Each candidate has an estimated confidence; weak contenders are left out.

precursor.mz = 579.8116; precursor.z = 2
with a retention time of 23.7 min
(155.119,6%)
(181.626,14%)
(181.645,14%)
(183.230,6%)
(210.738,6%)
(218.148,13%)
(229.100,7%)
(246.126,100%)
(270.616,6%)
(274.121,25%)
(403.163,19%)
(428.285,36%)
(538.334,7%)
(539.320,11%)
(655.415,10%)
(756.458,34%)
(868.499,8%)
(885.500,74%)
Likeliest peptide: C(cam)LETVQPIAK
ID confidence: very strong
Alternatives: none
Mods: carbamidomethylation on C1 | Formula: C50H87N13O16S | Precursor mass error: -2.4 ppm | Intensity explained: 81% | Bonds covered: 5 of 9 | Protein match: Transcription factor tau 55 kDa subunit (TFC7, Q12415) | Location: 69-78 | Observed mass: 1157.609 Da | Stretches of unproven order: C1-L2, V5-Q6, P7-I8, A9-K10
Fragment annotation:
(155.119,6%) (?)
(181.626,14%) (?)
(181.645,14%) (?)
(183.230,6%) (?)
(210.738,6%) (?)
(218.148,13%) (y(2))
(229.100,7%) (?)
(246.126,100%) (a(2))
(270.616,6%) (?)
(274.121,25%) (b(2))
(403.163,19%) (b(3))
(428.285,36%) (y(4))
(538.334,7%) (?)
(539.320,11%) (y(5)-NH3)
(655.415,10%) (y(6))
(756.458,34%) (y(7))
(868.499,8%) (?)
(885.500,74%) (y(8))

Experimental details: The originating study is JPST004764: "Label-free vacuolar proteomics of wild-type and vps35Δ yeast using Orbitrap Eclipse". Species sampled: Saccharomyces cerevisiae. The sample: strain: BY4741; material: isolated vacuoles; genotype: vps35 deletion; time: stationary phase. Cleavage enzyme: trypsin. Tandem mass spectra were obtained on Orbitrap Eclipse by means of HCD fragmentation.